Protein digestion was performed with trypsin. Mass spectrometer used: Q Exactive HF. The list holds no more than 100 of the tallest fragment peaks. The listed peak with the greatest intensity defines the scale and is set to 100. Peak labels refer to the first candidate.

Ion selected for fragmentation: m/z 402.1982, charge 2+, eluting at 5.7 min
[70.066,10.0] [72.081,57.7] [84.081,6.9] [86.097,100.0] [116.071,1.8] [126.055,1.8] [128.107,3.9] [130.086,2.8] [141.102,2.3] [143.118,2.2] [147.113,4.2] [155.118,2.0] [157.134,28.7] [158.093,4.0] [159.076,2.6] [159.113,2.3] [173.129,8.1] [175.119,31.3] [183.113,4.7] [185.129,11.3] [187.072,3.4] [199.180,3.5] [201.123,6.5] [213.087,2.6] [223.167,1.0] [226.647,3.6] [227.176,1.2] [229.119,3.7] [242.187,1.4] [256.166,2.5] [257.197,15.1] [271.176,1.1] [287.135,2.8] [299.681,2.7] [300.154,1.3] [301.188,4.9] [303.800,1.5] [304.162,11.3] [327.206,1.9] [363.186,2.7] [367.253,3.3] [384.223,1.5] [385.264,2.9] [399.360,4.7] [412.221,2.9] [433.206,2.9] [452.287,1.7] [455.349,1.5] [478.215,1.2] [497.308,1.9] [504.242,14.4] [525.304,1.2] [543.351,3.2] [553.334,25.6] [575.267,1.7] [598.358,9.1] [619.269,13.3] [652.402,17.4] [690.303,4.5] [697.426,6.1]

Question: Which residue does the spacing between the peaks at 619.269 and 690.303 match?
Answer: Observed 71.034, residue mass 71.037, matched to alanine (A).

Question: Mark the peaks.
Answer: y1 +R (175.119); y2 +E (304.162); y3 +E (433.206); y4 +A (504.242); y5 +D (619.269); y6 +A (690.303); b2 +LA (185.129); b3 +D (300.154); y1-17 (158.093); y2-17 (287.135); a2 (157.134); int(AD-28) (159.076); int(AD) (187.072); imm L/I (86.097)

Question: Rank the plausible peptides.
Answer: LADAEER
Est. probability: 99%

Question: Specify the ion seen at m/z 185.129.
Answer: m/z 185.129 is identified as b2, representing the first 2 residues (LA), charge 1+.